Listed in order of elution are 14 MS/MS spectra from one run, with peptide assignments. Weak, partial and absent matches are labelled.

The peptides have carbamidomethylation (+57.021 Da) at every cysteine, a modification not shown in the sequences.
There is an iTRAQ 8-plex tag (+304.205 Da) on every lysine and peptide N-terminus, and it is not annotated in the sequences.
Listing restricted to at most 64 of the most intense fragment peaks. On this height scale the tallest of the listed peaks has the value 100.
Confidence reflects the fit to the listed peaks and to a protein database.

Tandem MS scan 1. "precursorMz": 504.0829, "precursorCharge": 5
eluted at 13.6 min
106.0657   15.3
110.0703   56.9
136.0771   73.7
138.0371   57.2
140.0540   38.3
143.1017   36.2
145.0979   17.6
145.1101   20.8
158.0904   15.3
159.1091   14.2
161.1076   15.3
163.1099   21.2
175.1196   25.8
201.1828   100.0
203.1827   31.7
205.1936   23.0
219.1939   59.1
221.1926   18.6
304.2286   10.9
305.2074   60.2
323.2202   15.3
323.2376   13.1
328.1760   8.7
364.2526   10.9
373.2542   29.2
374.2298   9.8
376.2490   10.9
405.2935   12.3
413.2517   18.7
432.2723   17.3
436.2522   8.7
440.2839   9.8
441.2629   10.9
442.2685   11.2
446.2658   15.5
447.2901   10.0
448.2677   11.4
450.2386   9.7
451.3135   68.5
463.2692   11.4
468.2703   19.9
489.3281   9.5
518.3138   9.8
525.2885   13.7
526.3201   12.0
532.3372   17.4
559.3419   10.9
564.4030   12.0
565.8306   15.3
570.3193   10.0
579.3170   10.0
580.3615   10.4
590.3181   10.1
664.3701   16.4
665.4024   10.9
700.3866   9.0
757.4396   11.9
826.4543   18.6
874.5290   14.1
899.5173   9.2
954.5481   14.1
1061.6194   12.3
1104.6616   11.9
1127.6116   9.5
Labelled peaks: no ion series assigned
Candidate: none found

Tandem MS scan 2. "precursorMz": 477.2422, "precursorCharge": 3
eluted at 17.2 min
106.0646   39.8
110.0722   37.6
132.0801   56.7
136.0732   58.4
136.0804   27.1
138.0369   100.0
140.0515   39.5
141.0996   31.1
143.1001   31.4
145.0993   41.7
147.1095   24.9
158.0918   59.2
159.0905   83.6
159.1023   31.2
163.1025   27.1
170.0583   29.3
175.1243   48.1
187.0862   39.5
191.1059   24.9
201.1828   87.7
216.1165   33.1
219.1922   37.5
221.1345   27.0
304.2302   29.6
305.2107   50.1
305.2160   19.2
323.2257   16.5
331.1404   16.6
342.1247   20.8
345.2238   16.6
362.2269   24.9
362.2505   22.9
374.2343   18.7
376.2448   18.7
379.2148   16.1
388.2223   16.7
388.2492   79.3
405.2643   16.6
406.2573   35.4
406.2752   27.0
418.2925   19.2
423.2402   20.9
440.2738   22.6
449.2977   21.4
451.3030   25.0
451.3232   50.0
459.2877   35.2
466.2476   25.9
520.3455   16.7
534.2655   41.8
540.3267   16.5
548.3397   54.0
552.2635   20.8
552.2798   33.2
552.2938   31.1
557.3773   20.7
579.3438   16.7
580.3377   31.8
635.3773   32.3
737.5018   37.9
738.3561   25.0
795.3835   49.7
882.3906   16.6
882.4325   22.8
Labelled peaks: {"y3": 423.24, "y4": 552.28, "y5": 738.36, "y6": 795.38, "y7": 882.43, "b1": 406.26, "b3": 548.34, "b4": 635.38, "y1-NH3": 158.09, "y4-H2O": 534.27, "b2-H2O": 459.29, "a2": 449.30, "a3": 520.35, "int. SGW": 331.14, "imm W": 159.09, "whole tag": 305.22}
Candidate: TAASGWETFR (good)
Bonds covered: 6 of 9

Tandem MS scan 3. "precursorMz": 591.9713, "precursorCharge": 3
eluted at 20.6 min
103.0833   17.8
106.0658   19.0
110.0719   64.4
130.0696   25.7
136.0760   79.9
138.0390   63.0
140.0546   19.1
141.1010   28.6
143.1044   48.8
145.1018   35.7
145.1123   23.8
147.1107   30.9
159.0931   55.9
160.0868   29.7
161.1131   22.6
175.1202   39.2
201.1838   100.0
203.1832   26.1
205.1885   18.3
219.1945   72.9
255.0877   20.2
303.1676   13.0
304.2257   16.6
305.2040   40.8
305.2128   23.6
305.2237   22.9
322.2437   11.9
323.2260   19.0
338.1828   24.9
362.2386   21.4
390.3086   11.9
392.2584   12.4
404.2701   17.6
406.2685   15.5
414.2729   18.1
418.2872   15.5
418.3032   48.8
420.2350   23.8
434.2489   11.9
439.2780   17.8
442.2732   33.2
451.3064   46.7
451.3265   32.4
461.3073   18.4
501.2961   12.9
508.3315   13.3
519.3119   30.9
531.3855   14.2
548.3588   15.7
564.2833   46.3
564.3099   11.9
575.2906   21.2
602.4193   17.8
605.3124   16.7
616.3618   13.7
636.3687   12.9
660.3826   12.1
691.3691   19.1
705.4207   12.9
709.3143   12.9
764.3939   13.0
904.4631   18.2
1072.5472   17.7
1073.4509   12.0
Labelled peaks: {"y1": 175.12, "y4": 575.29, "y7": 904.46, "y9": 1072.55, "b1": 442.27, "b2++": 303.17, "a1": 414.27, "imm H": 110.07, "imm Y": 136.08, "imm W": 159.09, "whole tag": 305.21}
Candidate: HYPPALTDDVWR (tentative)

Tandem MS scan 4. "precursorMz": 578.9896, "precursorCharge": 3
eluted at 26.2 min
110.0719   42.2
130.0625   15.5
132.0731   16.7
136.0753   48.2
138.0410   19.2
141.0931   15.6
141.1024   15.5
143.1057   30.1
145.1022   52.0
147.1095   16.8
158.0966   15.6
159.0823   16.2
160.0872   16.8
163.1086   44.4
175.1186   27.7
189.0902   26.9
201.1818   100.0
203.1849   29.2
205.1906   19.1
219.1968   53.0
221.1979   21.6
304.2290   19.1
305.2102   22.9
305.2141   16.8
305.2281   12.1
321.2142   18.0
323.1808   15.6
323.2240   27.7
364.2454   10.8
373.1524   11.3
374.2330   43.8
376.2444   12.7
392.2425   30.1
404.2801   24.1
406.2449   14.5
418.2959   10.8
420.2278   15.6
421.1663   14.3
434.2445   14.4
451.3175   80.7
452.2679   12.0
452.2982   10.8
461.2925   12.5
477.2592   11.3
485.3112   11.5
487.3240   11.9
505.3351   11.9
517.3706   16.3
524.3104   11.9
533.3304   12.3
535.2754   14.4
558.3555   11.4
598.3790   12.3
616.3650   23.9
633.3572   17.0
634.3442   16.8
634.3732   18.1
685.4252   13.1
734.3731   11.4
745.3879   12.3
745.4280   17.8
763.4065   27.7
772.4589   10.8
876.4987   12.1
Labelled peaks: {"y1": 451.32, "y2": 598.38, "y3": 685.43, "y4": 772.46, "b1": 392.24, "b2": 505.34, "b3": 634.37, "b4": 763.41, "b5": 876.50, "b2-H2O": 487.32, "b3-H2O": 616.37, "a1": 364.25, "whole tag": 305.21}
Candidate: SIEELSSSFK (firm)
Bonds covered: 9 of 9
Organism: Arachis hypogaea

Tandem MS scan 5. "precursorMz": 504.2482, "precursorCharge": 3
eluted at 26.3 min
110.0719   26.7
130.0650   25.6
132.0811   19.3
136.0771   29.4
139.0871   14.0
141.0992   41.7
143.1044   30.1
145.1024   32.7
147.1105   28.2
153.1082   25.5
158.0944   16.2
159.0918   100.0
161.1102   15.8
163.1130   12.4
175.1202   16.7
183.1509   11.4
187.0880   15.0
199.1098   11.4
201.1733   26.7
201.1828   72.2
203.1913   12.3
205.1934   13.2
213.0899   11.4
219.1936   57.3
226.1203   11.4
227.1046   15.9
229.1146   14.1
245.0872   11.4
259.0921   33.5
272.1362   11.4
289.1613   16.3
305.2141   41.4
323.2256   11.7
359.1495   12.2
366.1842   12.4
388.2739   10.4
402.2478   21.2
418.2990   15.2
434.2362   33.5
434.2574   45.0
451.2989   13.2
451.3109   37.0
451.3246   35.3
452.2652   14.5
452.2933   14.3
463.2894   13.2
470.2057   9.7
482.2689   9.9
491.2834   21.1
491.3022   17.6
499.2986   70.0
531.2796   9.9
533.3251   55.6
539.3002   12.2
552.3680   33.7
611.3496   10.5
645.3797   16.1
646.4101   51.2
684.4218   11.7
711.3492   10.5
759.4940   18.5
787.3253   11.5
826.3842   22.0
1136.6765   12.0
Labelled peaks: {"y1": 175.12, "y3": 289.16, "y4": 402.25, "y5": 499.30, "b4": 711.35, "b5": 826.38, "y1-NH3": 158.09, "y3-NH3": 272.14, "y5-NH3": 482.27, "imm W": 159.09, "whole tag": 305.21}
Candidate: FSGDDWPIGGR (good)
Bonds covered: 6 of 10
Organism: Arachis hypogaea

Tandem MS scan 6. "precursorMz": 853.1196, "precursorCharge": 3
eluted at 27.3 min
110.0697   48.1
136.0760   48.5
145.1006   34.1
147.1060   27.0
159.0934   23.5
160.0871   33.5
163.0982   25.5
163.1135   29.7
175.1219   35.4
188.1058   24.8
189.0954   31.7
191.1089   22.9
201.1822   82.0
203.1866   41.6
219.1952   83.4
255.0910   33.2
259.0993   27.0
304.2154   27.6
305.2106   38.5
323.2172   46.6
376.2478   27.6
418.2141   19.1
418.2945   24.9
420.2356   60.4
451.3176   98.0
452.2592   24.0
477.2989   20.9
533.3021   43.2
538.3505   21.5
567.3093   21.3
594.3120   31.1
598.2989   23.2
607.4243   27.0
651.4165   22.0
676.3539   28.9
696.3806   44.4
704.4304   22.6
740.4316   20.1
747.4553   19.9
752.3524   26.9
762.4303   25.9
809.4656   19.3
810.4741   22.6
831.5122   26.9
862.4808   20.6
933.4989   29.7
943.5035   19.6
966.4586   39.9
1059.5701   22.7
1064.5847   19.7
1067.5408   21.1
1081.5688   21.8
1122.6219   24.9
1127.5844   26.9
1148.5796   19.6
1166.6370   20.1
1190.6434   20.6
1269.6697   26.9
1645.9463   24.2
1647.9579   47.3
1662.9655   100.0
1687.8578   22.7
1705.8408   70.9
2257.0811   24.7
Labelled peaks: no ion series assigned
Candidate: no reliable match

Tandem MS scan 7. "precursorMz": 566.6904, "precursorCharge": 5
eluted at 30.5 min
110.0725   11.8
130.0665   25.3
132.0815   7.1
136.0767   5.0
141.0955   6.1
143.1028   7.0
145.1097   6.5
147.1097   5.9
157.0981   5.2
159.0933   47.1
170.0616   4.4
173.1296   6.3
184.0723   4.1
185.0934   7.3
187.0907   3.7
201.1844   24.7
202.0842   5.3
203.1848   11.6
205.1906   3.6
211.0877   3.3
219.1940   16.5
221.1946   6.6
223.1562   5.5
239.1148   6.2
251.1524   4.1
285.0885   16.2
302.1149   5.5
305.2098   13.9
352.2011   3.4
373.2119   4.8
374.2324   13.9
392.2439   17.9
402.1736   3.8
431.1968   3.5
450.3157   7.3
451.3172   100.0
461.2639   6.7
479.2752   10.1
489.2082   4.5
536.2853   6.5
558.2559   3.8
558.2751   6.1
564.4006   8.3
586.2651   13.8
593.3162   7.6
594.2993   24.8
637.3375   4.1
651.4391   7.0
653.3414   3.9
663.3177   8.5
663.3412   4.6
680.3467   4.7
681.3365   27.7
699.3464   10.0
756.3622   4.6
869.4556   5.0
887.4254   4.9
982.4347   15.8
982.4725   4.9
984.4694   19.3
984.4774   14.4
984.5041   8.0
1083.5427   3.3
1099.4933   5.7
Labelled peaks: no ion series assigned
Candidate: no peptide assigned

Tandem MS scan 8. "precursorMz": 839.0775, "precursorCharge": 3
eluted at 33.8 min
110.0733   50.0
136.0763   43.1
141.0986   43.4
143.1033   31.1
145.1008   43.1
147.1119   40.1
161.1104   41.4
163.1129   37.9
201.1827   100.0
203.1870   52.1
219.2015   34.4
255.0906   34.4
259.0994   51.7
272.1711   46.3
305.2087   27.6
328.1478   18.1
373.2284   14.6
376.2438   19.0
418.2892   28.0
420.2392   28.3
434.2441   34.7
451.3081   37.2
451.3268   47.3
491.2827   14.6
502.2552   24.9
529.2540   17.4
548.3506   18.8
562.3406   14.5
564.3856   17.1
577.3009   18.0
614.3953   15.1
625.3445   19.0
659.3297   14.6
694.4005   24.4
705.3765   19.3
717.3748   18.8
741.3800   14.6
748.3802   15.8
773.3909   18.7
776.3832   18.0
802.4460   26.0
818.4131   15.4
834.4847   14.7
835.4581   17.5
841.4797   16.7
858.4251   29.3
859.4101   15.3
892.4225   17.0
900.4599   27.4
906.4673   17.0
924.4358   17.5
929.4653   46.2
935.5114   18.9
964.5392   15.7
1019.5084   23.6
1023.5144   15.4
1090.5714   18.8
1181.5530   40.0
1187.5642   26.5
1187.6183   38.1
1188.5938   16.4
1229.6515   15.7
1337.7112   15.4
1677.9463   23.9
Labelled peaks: {"y2": 272.17, "y6": 776.38, "y9": 1019.51, "y10": 1090.57, "y11": 1187.62, "b5": 858.43, "b6": 929.47, "b8": 1181.55, "y12-NH3++": 659.33, "imm H": 110.07, "imm Y": 136.08}
Candidate: EYGFGAHDFPASGVFEVEPR (good)
Bonds covered: 8 of 19

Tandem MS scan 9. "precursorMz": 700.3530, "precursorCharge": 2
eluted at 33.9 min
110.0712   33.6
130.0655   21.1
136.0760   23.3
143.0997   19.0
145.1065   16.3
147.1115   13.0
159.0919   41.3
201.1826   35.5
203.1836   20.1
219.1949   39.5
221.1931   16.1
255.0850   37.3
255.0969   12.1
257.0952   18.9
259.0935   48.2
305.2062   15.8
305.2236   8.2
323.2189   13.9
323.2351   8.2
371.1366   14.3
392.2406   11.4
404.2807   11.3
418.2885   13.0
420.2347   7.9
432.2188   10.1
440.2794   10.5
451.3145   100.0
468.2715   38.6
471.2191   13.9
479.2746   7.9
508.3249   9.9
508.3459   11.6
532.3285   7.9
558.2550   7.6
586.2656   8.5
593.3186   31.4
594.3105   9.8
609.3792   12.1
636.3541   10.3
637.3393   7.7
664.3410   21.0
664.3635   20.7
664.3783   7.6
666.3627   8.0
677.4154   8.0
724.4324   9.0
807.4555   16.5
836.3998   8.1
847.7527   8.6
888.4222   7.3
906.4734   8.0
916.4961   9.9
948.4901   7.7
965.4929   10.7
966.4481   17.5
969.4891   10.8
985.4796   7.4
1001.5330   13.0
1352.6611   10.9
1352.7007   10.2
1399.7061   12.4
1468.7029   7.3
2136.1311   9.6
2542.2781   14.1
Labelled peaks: no ion series assigned
Candidate: unassigned

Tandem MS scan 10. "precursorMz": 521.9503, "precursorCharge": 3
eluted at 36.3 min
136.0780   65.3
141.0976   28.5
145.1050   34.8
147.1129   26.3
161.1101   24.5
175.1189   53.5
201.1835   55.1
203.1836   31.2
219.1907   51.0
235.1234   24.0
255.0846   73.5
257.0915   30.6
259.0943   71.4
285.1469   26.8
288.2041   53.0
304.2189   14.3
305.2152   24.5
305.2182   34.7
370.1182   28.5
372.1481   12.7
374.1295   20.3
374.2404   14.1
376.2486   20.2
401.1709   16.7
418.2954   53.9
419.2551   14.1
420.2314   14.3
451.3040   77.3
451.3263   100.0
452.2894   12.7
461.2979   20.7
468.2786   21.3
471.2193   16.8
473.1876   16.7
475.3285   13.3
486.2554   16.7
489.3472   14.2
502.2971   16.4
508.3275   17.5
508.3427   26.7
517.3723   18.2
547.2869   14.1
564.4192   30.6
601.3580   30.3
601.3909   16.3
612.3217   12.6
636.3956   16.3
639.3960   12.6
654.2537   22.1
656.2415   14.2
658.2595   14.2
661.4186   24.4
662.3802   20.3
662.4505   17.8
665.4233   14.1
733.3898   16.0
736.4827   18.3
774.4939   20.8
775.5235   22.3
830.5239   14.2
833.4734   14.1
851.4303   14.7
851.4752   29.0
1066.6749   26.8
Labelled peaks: no ion series assigned
Candidate: no reliable match

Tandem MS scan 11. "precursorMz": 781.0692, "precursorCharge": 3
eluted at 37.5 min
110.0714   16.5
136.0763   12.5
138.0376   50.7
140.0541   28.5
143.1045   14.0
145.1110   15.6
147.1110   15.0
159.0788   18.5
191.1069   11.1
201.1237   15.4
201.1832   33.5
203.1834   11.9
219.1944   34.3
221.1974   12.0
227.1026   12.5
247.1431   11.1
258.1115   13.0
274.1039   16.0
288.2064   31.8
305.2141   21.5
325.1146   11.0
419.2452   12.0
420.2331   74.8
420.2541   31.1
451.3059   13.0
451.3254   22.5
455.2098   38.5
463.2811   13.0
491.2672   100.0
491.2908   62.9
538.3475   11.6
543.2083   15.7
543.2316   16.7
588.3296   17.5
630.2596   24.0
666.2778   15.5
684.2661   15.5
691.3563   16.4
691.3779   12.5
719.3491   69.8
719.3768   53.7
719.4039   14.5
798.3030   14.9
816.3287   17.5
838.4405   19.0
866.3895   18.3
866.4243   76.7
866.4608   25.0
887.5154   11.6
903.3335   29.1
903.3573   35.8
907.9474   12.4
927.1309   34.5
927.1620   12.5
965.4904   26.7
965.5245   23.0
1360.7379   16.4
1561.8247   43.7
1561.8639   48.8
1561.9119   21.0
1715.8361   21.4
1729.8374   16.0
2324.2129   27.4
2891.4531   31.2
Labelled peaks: no ion series assigned
Candidate: no reliable match

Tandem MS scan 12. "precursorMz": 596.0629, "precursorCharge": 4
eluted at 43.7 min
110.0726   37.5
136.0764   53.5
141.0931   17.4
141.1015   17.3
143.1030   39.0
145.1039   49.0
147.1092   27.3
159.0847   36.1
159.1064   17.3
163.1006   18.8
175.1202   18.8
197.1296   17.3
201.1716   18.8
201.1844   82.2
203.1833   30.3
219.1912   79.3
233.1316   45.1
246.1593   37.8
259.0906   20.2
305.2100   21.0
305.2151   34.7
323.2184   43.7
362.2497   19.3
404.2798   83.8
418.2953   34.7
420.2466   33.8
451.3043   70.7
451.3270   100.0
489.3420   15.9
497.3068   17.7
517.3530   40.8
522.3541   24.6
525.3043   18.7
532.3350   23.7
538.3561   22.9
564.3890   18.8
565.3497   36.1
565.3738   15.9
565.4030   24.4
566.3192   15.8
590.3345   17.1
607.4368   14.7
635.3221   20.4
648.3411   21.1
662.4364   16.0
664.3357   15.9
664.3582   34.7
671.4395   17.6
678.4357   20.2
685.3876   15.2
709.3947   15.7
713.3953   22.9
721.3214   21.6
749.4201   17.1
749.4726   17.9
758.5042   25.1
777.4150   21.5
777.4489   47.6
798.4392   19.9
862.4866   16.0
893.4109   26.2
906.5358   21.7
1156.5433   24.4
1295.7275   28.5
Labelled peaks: no ion series assigned
Candidate: unidentified

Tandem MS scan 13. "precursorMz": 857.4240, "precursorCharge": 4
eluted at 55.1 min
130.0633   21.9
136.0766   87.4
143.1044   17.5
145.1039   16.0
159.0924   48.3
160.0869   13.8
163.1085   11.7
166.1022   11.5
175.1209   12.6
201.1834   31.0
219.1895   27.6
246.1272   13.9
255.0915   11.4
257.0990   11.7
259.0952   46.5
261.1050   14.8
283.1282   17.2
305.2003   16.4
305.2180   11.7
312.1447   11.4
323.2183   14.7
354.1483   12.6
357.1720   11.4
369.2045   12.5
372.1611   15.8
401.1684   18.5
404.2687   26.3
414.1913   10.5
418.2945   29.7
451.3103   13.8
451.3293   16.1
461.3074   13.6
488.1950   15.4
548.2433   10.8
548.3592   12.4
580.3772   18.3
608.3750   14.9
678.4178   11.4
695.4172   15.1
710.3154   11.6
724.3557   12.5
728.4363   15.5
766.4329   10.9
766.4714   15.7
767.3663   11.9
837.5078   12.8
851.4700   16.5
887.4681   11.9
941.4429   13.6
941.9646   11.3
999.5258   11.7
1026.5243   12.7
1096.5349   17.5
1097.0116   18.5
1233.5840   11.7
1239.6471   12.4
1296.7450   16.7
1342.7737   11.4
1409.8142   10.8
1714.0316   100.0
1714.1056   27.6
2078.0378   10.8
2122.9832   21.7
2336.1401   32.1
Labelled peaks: no ion series assigned
Candidate: unassigned

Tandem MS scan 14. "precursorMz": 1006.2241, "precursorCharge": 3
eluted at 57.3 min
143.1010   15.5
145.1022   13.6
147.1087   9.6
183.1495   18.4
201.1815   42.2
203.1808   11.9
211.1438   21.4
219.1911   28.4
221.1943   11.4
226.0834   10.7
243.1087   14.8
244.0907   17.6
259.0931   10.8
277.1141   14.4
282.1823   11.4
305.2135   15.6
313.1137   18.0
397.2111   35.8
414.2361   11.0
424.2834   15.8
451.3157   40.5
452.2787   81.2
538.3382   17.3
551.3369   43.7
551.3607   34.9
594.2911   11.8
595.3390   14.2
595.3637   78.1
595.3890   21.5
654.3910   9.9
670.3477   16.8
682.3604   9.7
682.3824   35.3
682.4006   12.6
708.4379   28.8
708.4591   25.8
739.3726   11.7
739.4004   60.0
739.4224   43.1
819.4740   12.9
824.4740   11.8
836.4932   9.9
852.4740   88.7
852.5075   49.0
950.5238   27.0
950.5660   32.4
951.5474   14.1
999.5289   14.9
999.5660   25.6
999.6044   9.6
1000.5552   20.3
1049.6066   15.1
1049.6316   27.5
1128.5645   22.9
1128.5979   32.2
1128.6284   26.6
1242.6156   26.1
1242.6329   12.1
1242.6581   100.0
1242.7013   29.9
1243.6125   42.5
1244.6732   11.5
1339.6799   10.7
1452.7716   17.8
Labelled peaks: no ion series assigned
Candidate: unassigned

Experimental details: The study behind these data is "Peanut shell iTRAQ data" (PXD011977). The sample derives from Arachis hypogaea. Proteomic identification and quantitation of peanut shells under different treatment conditions. Samples were iTRAQ-labelled, pooled into two multiplexed sets, and each set was separated into high-pH reversed-phase fractions analysed by LC-MS/MS. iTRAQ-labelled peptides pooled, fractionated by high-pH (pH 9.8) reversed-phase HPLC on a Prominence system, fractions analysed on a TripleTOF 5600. Sample conditions: run type: fraction series; material: shell; extract: high-pH reversed-phase peptide fraction; itraq channels: mixed treatment conditions. For digestion, trypsin was used. The data come from TripleTOF 5600.